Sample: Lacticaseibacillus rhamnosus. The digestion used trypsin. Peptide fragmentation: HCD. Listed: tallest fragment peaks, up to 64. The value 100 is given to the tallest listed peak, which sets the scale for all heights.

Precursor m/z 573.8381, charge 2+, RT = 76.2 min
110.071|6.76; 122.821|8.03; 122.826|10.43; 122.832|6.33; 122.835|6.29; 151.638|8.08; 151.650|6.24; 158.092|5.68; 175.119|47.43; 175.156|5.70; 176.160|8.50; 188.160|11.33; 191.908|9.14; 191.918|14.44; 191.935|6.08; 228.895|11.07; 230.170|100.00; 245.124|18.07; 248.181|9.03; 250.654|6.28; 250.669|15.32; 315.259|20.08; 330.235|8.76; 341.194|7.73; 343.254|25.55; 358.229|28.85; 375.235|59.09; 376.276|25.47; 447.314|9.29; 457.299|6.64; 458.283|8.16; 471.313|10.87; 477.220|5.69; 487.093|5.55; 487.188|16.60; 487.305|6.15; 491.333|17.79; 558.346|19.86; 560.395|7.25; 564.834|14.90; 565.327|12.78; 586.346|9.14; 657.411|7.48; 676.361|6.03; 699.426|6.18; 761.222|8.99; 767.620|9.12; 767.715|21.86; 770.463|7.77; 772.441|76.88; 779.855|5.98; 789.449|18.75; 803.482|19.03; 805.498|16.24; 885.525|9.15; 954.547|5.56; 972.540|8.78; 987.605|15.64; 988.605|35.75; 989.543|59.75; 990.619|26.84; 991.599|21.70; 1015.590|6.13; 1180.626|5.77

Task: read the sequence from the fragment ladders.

The neutral mass is 1145.662 Da for the 2+ precursor at m/z 573.8381.

Beginning at water plus a proton (19.018), read the y ions from the C-terminus:
y1 175.119: +156.101 = R
y3 375.235: +200.116 = a mass that would fit L/I + S, or T + V
y? 676.361: +301.126 = a mass that would fit D + W
y? 789.449: +113.088 = L/I
Interval from the last y ion to the full peptide (MH+): 357.22 = Q with the terminal +229.16

For the b series, read from the N-terminus and start from a proton (1.007):
b1 358.229: +357.222 = Q with the terminal +229.16
b2 471.313: +113.084 = L/I
b3 558.346: +87.033 = S
b4 657.411: +99.065 = V
b5 772.441: +115.030 = D
b6 885.525: +113.084 = L/I
From the last b ion to the whole peptide (MH+ - H2O): 243.13 = a mass that would fit R + S

b 885.525 plus y 175.119 differs from the neutral mass plus two protons by 87.03 = S

Spectrum assigned to [+229.1629]-QISVDLSR (calc. 1145.661 Da). Telling L from I takes more than these masses.

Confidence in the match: 99%
Peak assignments: 158.092 -> y1-17, 175.119 -> y1, 230.170 -> intact tag, 245.124 -> y2-17, 330.235 -> a1, 358.229 -> b1, 375.235 -> y3, 471.313 -> b2, 558.346 -> b3, 564.834 -> parent-18^2+, 565.327 -> parent-17^2+, 657.411 -> b4, 676.361 -> y6, 772.441 -> b5, 789.449 -> y7, 885.525 -> b6, 954.547 -> b7-18